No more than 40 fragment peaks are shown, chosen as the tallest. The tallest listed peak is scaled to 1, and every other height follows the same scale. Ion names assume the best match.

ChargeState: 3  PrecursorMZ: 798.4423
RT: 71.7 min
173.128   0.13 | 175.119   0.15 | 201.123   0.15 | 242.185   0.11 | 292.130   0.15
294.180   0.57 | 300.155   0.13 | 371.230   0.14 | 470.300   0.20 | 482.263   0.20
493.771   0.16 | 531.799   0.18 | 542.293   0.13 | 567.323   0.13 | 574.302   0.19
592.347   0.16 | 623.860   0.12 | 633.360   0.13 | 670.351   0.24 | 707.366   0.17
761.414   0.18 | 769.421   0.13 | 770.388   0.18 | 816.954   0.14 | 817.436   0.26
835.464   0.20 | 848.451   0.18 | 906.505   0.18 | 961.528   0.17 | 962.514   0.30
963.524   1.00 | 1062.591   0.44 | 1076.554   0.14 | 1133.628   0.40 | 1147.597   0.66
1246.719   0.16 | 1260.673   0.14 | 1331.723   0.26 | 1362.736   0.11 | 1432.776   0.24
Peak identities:
y2+ +FK 294.180
y5+ +QAV 592.347
y6+ +D 707.366
y7+ +K 835.464
y8+ +A 906.505
y9+ +G 963.524
y9++ 482.263
y10+ +V 1062.591
y10++ 531.799
y11+ +A 1133.628
y11++ 567.323
y12+ +L 1246.719
y12++ 623.860
y14+ +AD 1432.776
y16++ +SI 816.954
y18++ +YQ 962.514
y20++ +EV 1076.554
b2+ +KL 242.185
b3+ +E 371.230
b4+ +V 470.300
b5+ +Y 633.360
b6+ +Q 761.414
b7+ +S 848.451
b8+ +I 961.528
b10+ +AD 1147.597
b10++ 574.302
b11+ +L 1260.673
b12+ +A 1331.723
internal-SI-CO 173.128
internal-SI 201.123
internal-YQ 292.130
internal-IAD 300.155
Likeliest peptide: KLEVYQSIADLAVGAKDQAVFK
Estimated confidence: high
Could also be: none in contention
PTMs: none | Theoretical neutral mass: 2392.3002 Da | Mass error: +2.0 ppm | Matched intensity: 85% | Bonds covered: 16 of 21 | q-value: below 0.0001 | Source protein: Myosin-binding protein C, cardiac-type (Mybpc3, P56741) | Position in protein: 544-565 | Taxon: Rattus norvegicus | Stretches of unproven order: K1-L2, A9-D10, Q18-V20, F21-K22

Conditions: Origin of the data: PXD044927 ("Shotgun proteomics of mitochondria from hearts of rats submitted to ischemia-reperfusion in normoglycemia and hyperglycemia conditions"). The biological material was derived from Rattus norvegicus. Experimental condition: material: cardiac mitochondria; treatment: ex vivo ischemia-reperfusion; medium: hyperglycemic Krebs-Henseleit buffer. For digestion, trypsin was used. Instrument = Q Exactive HF.